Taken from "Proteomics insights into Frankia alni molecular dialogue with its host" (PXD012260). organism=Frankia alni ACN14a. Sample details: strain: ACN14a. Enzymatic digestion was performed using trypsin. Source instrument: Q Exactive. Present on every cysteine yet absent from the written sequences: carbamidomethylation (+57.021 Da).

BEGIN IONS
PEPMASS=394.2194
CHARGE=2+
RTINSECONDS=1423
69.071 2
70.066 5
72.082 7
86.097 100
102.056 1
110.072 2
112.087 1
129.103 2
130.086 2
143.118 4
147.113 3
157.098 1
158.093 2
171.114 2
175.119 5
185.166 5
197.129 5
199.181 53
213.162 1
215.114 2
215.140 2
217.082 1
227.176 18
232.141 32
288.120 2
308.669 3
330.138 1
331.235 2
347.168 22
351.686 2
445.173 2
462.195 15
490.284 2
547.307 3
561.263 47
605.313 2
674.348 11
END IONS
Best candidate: ILVDDGR
Conf.: near certain
Close rivals: none
Elemental formula: C33H58N10O12
Monoisotopic mass: 786.4236 Da
Precursor mass error: +0.9 ppm
Bond coverage: 6 of 6
Observed mass: 786.424 Da
Stretches of unproven order: none
Fragment annotation: 175.119 -> y1, 232.141 -> y2, 347.168 -> y3, 462.195 -> y4, 561.263 -> y5, 674.348 -> y6, 227.176 -> b2, 158.093 -> y1-NH3, 215.114 -> y2-NH3, 330.138 -> y3-NH3, 445.173 -> y4-NH3, 199.181 -> a2, 185.166 -> LV-CO internal, 213.162 -> LV internal, 72.082 -> imm(V), 86.097 -> imm(L/I), 112.087 -> imm(R-NH3)